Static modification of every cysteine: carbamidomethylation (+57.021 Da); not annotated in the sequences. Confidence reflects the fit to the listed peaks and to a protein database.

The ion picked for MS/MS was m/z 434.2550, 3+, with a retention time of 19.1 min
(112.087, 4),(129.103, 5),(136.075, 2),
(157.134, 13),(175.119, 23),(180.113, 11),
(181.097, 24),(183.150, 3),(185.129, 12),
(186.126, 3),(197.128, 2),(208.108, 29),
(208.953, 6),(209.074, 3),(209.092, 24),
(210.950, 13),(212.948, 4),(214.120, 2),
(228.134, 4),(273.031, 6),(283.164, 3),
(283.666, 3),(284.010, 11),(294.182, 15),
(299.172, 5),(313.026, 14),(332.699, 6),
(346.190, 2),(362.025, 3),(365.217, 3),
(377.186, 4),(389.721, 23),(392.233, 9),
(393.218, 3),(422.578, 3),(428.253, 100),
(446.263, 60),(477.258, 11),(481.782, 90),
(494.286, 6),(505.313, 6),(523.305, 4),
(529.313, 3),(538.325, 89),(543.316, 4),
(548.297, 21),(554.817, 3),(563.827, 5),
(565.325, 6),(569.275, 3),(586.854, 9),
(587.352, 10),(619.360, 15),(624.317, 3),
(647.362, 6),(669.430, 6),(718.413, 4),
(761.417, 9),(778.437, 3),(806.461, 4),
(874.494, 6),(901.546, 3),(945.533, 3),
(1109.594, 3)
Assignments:
175.119  y1
494.286  y3
565.325  y4
283.164  y4^2+
332.699  y5^2+
778.437  y6
389.721  y6^2+
446.263  y7^2+
481.782  y8^2+
538.325  y9^2+
586.854  y10^2+
563.827  b10^2+
477.258  y3-NH3
548.297  y4-NH3
647.362  y5-NH3
761.417  y6-NH3
874.494  y7-NH3
945.533  y8-NH3
208.108  b2-H2O
209.092  b2-NH3
392.233  b4-H2O
393.218  b4-NH3
505.313  b5-H2O
619.360  b6-H2O
554.817  b10-H2O^2+
428.253  precursor-H2O^3+
157.134  internal-LA-CO
185.129  internal-LA
186.126  internal-NV-CO
214.120  internal-NV
228.134  internal-LN
299.172  internal-ALN
112.087  imm R-NH3
136.075  imm Y
587.352  y10^2+ M+1
Ranked matches:
- QPLALNVAYRR [99%]
Mods: none
Chemical formula: C58H97N19O15
Matched intensity: 78%
Protein match: Interleukin enhancer-binding factor 2 (ILF2, Q12905)
Residues: 260-270
Organism: Homo sapiens

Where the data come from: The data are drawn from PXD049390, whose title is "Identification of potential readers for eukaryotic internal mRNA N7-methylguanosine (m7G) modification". Material from Homo sapiens was analysed. Sample conditions: strain: HepG2; material: cell lysate; extract: biotinylated RNA probe streptavidin pull-down; fraction: gel band 06. Proteins were proteolysed with trypsin. Tandem mass spectra were obtained on Orbitrap Fusion Lumos.